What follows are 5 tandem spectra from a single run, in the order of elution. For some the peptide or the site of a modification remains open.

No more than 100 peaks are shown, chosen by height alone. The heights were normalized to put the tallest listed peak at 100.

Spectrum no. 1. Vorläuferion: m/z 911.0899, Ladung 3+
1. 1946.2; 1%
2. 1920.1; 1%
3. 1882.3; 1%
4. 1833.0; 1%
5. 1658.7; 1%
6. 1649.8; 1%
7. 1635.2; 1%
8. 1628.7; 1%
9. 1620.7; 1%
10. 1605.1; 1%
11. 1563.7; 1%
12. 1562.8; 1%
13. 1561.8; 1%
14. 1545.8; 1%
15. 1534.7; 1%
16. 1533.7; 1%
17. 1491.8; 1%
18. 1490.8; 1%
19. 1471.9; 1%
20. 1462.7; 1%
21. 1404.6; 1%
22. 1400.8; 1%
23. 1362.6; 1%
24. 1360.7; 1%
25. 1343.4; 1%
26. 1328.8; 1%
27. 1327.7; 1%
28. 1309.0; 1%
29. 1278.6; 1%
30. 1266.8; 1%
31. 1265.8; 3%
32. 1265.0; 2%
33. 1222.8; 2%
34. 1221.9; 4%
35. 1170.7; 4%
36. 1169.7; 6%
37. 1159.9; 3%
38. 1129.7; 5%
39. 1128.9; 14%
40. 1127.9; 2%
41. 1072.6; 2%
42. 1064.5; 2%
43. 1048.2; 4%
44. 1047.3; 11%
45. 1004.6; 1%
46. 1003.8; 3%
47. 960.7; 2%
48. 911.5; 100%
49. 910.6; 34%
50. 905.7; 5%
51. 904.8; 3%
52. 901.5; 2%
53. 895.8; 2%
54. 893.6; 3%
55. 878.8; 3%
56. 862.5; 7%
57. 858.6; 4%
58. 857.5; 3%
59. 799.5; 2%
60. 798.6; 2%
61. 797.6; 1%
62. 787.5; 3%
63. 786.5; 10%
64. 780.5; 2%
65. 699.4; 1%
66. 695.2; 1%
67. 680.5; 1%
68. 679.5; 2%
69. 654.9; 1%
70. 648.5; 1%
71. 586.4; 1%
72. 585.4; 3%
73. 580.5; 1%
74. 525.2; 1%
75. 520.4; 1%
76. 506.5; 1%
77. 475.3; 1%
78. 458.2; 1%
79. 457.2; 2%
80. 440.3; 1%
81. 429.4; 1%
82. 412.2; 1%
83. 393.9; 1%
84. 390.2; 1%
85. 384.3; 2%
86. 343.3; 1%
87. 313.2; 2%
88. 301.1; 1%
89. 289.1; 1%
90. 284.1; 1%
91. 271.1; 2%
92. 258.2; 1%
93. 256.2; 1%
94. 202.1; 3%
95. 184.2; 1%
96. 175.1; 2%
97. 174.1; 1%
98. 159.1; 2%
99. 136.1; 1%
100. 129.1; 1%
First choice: NSSWYSSGSRYQSAPSQAPGNTIER picked at isotope +1
Confidence: good, 95%
Alternatives: none
Monoisotopic mass: 2729.2430 Da | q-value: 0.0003 | Neutral mass: 2730.248 Da (M+1 peak)
Ions assigned: 175.1 is y1, 786.5 is y7, 393.9 is y7²⁺, 857.5 is y8, 429.4 is y8²⁺, 1072.6 is y10, 1169.7 is y11, 585.4 is y11²⁺, 1327.7 is y13, 1003.8 is y19²⁺, 1047.3 is y20²⁺, 1128.9 is y21²⁺, 1221.9 is y22²⁺, 1265.0 is y23²⁺, 1309.0 is y24²⁺, 202.1 is b2, 289.1 is b3, 475.3 is b4, 1490.8 is b13, 1561.8 is b14, 1658.7 is b15, 1278.6 is b24²⁺, 184.2 is b2-H2O, 271.1 is b3-H2O, 457.2 is b4-H2O, 174.1 is a2, 904.8 is precursor-H2O³⁺, 136.1 is Y immonium, 159.1 is W immonium, 787.5 is y7 isotope, 1170.7 is y11 isotope, 1328.8 is y13 isotope, 1491.8 is b13 isotope, 1562.8 is b14 isotope

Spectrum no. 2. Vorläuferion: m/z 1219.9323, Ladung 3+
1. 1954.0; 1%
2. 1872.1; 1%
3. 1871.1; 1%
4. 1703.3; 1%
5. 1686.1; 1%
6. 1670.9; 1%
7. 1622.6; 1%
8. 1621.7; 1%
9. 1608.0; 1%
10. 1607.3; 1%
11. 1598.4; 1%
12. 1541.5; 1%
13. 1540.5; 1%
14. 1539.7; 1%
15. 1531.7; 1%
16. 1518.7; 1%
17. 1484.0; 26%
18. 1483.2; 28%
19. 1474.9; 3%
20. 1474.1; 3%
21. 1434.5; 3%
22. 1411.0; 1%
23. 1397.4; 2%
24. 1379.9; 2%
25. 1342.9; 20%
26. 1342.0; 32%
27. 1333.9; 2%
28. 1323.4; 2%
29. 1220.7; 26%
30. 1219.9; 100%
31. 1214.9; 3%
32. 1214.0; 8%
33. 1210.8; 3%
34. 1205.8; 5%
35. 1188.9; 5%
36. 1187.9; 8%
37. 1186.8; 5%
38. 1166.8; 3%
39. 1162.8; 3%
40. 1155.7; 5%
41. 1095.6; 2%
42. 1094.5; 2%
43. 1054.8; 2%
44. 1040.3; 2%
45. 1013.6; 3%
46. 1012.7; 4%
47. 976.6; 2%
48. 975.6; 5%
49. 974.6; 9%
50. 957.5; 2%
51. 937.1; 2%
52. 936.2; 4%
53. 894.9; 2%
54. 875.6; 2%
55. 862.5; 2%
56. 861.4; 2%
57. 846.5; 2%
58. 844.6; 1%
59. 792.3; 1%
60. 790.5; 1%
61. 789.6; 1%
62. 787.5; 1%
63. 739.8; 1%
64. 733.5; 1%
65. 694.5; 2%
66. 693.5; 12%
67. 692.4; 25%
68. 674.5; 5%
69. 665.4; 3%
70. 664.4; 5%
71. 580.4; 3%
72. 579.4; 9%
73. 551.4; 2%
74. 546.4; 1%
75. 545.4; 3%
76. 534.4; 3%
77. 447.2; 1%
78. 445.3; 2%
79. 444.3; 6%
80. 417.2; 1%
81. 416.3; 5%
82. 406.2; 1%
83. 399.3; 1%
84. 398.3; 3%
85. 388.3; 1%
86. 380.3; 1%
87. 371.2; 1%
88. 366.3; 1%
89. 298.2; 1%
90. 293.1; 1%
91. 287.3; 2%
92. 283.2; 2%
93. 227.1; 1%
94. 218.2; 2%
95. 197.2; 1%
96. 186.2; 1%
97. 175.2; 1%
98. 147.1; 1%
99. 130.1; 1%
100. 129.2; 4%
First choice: TGKEYIPGQPPLSQSSDSSPTRN[+0.9840]SEPAGLETPEAK picked at isotope +1
Confidence: tentative, 60%
Alternatives: TGKEYIPGQPPLSQSSDSSPTRNSEPAGLETPEAK picked at isotope +2 - speculative, 30%
Deamidation and a 13C precursor both add about 1 Da.
Neutral mass: 3656.775 Da (M+1 peak)
Ions assigned, taking the likeliest candidate: 147.1 is y1, 218.2 is y2, 444.3 is y4, 545.4 is y5, 674.5 is y6, 787.5 is y7, 844.6 is y8, 1012.7 is y10, 1872.1 is y18, 1342.0 is y26²⁺, 1483.2 is y29²⁺, 1539.7 is y30²⁺, 287.3 is b3, 416.3 is b4, 579.4 is b5, 692.4 is b6, 789.6 is b7, 846.5 is b8, 974.6 is b9, 1670.9 is b16, 1323.4 is b25²⁺, 1607.3 is b31²⁺, 129.2 is y1-H2O, 398.3 is b4-H2O, 551.4 is a5, 664.4 is a6, 1214.0 is precursor-H2O³⁺, 399.3 is b4-H2O isotope, 417.2 is b4 isotope, 445.3 is y4 isotope, 546.4 is y5 isotope, 580.4 is b5 isotope, 693.5 is b6 isotope, 790.5 is b7 isotope, 975.6 is b9 isotope, 1013.6 is y10 isotope

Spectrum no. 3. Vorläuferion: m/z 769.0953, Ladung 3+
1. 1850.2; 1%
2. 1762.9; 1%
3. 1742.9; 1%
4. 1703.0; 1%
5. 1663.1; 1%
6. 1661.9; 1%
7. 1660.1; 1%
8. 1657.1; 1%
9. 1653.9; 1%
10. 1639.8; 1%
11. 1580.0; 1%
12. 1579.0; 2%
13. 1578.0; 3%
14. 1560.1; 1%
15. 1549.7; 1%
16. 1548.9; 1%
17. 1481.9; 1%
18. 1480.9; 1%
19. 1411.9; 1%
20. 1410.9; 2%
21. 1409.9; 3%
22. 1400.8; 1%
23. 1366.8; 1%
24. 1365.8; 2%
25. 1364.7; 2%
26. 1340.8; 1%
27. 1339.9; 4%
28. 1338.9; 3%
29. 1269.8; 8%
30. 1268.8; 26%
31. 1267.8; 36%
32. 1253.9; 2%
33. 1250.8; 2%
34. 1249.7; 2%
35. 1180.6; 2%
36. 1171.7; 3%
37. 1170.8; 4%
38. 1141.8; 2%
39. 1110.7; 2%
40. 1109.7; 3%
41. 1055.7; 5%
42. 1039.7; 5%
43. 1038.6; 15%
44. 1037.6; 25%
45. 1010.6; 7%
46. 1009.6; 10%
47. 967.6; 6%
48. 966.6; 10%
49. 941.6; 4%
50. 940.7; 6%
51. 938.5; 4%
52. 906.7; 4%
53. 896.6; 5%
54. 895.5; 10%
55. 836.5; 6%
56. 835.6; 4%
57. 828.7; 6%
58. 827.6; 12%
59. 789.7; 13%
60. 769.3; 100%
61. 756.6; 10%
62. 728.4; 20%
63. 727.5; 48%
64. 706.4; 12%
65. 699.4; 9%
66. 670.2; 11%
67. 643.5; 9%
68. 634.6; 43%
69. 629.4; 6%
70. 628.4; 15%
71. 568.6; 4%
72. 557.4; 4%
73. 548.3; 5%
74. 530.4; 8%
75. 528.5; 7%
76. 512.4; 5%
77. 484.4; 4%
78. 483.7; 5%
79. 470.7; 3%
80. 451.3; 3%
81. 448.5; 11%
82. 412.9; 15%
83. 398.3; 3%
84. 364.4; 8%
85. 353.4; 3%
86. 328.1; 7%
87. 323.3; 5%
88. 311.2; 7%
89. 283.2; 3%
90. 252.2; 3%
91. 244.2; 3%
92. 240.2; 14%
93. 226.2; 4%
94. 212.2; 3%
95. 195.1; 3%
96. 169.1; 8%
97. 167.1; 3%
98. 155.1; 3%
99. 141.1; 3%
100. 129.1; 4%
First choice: REEAAAVPAAAPDDLALLKNLR picked at isotope +1
Confidence: firm, 99%
Alternatives: none
Monoisotopic mass: 2303.2597 Da | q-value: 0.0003 | Neutral mass: 2304.264 Da (M+1 peak)
Ions assigned: 530.4 is y4, 643.5 is y5, 756.6 is y6, 827.6 is y7, 940.7 is y8, 1055.7 is y9, 528.5 is y9²⁺, 1170.8 is y10, 1267.8 is y11, 634.6 is y11²⁺, 1338.9 is y12, 670.2 is y12²⁺, 1409.9 is y13, 1480.9 is y14, 1578.0 is y15, 789.7 is y15²⁺, 557.4 is b5, 628.4 is b6, 727.5 is b7, 364.4 is b7²⁺, 412.9 is b8²⁺, 895.5 is b9, 448.5 is b9²⁺, 966.6 is b10, 483.7 is b10²⁺, 1037.6 is b11, 1249.7 is b13, 1364.7 is b14, 1548.9 is b16, 1661.9 is b17, 512.4 is y4-H2O, 1250.8 is y11-NH3, 129.1 is a1, 699.4 is a7, 938.5 is a10, 629.4 is b6 isotope, 728.4 is b7 isotope, 828.7 is y7 isotope, 896.6 is b9 isotope, 941.6 is y8 isotope, 967.6 is b10 isotope, 1038.6 is b11 isotope, 1171.7 is y10 isotope, 1268.8 is y11 isotope, 1365.8 is b14 isotope, 1410.9 is y13 isotope, 1579.0 is y15 isotope, 1663.1 is b17 isotope

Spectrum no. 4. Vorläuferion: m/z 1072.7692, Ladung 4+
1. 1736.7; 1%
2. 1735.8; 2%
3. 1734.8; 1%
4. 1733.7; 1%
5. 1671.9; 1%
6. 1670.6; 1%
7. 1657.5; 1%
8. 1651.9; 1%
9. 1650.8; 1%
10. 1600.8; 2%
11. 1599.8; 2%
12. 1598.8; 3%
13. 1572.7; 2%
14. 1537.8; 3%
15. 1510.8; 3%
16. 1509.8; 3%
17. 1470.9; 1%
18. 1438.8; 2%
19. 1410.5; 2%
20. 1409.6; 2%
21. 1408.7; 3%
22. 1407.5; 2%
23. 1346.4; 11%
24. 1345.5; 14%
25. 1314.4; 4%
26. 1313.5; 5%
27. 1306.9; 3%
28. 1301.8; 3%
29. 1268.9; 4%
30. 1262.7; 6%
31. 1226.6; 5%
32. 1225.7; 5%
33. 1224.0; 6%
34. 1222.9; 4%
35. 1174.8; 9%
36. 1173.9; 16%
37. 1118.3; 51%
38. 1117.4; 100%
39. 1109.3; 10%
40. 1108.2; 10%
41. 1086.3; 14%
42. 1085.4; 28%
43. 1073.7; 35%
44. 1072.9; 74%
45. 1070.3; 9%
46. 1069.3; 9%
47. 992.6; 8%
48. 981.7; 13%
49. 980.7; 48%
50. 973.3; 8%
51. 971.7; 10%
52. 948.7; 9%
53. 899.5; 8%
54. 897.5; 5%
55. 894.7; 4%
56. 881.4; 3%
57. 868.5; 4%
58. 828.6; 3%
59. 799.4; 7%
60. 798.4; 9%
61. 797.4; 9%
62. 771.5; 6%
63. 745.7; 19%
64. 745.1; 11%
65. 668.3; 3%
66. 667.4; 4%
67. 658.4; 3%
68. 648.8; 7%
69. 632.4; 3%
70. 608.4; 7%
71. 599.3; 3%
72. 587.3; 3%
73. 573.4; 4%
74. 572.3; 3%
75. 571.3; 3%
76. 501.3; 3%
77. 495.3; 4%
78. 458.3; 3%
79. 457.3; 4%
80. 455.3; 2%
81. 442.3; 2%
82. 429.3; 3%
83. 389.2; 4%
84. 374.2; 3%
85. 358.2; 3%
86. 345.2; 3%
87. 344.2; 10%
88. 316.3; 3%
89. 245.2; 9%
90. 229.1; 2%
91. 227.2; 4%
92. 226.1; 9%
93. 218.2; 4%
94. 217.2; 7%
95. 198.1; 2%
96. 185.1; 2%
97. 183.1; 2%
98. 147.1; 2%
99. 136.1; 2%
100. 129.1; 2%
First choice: VEEADGGLQINVDEEPFVLPPAGEM[+15.9949]EQDAQAPDLQRVHK picked at isotope +1
Confidence: good, 85%
Alternatives: another sequence or form - speculative, 15%
Monoisotopic mass: 4286.0437 Da | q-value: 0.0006 | Neutral mass: 4287.048 Da (M+1 peak)
Ions assigned: 147.1 is y1, 667.4 is y5, 992.6 is y8, 1262.7 is y11, 1117.4 is y20²⁺, 745.1 is y20³⁺, 1173.9 is y21²⁺, 1345.5 is y24²⁺, 229.1 is b2, 358.2 is b3, 429.3 is b4, 658.4 is b7, 771.5 is b8, 899.5 is b9, 1225.7 is b12, 1598.8 is b15, 971.7 is b18²⁺, 129.1 is y1-H2O, 1108.2 is y20-H2O²⁺, 881.4 is b9-H2O, 1226.6 is b12 isotope, 1599.8 is b15 isotope

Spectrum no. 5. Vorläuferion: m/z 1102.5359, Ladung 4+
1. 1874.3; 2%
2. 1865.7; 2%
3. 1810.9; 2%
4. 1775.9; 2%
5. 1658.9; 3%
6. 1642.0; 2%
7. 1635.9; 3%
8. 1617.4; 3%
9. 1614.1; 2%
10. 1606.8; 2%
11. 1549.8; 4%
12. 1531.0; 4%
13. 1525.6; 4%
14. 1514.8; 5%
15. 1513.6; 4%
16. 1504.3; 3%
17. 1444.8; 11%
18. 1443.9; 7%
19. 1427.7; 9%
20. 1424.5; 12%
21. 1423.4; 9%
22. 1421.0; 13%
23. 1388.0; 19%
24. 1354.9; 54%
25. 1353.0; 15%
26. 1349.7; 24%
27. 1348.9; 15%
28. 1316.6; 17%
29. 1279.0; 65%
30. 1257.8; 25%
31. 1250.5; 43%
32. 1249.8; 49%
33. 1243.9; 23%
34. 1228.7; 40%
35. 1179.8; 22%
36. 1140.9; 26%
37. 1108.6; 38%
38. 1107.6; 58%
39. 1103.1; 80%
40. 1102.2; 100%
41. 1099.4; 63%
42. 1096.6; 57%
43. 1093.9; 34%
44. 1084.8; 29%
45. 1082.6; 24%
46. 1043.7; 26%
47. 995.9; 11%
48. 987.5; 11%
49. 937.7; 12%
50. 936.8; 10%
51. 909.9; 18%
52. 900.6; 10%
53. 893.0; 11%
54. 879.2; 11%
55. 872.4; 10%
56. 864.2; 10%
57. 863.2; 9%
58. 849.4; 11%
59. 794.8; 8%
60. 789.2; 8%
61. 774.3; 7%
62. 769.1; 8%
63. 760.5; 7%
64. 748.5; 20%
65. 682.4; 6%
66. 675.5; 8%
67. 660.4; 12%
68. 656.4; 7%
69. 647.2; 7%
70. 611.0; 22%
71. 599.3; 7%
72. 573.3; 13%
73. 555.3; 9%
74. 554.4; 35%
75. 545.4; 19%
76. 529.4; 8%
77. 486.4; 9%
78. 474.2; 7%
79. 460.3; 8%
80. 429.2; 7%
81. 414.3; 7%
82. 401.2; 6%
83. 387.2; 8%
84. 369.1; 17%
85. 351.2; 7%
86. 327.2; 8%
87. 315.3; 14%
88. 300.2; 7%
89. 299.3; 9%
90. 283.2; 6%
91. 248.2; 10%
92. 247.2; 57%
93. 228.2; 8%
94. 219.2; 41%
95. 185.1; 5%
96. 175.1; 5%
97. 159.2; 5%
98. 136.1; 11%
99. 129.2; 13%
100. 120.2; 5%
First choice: VFVGGLSPDTSEEQIKEYFGAFGEIENIELPM[+15.9949]DTKTNER picked at isotope +1
Confidence: firm, 98%
Alternatives: none
Monoisotopic mass: 4405.0948 Da | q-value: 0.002 | Neutral mass: 4406.114 Da (M+1 peak)
Ions assigned: 175.1 is y1, 647.2 is y5, 748.5 is y6, 1107.6 is y9, 554.4 is y9²⁺, 611.0 is y10²⁺, 1349.7 is y11, 675.5 is y11²⁺, 789.2 is y13²⁺, 909.9 is y15²⁺, 1140.9 is y20²⁺, 864.2 is y22³⁺, 1424.5 is y24²⁺, 1874.3 is y32²⁺, 1249.8 is y32³⁺, 1279.0 is y33³⁺, 1316.6 is y34³⁺, 247.2 is b2, 460.3 is b5, 573.3 is b6, 660.4 is b7, 872.4 is b9, 401.2 is y3-NH3, 1444.8 is y12-H2O, 219.2 is a2, 120.2 is F immonium, 136.1 is Y immonium, 1108.6 is y9 isotope

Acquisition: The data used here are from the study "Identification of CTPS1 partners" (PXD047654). Sample origin: Homo sapiens. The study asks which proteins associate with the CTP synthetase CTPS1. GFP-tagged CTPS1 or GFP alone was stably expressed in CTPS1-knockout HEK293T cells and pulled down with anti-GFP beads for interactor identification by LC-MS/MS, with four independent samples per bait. The sample was digested using trypsin. Measured on Orbitrap Fusion (HCD). Expect fragment mass errors of up to 0.5 m/z.